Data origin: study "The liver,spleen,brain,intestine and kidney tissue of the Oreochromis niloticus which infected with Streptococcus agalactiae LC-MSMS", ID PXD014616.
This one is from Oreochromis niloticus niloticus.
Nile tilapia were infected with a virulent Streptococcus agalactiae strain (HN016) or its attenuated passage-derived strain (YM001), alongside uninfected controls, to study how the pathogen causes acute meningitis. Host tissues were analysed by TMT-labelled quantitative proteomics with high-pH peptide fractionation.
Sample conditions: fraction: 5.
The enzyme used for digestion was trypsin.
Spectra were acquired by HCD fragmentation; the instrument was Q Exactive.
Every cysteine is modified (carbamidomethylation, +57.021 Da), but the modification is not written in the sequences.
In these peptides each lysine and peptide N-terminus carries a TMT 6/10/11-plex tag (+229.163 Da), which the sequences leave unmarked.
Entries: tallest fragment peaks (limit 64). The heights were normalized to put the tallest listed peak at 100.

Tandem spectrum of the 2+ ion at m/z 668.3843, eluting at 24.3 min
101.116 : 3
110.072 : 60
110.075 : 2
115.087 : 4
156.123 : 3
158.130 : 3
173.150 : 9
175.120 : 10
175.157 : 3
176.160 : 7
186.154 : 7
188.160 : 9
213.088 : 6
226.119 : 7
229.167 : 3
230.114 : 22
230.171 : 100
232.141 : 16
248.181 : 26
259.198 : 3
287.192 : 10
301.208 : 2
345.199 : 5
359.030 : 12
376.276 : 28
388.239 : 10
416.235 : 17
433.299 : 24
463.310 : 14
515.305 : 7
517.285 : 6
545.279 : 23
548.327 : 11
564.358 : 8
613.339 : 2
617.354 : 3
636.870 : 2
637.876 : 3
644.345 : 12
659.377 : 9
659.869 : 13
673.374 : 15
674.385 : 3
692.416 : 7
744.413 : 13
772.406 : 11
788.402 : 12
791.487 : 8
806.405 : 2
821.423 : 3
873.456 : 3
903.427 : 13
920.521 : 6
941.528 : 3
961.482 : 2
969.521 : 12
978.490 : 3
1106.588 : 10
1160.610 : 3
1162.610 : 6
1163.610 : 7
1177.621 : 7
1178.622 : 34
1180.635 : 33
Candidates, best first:
  GEEVQTSK	99%
Error: +7.0 ppm
Explained intensity: 41%
Backbone bonds with an ion: 7 of 7
Protein match: Endothelial differentiation-related factor 1 (EDF1, I3KCJ7)
Protein positions: 35-42
Neutral mass: 1334.754 Da
Order not fixed by the main ion series: none
Identified fragments: 230.171 whole tag | 259.198 a1 | 287.192 b1 | 376.276 y1 | 388.239 a2 | 416.235 b2 | 463.310 y2 | 517.285 a3 | 545.279 b3 | 564.358 y3 | 644.345 b4 | 659.377 prec-H2O^2 | 659.869 prec-NH3^2 | 692.416 y4 | 744.413 a5 | 772.406 b5 | 791.487 y5 | 873.456 b6 | 920.521 y6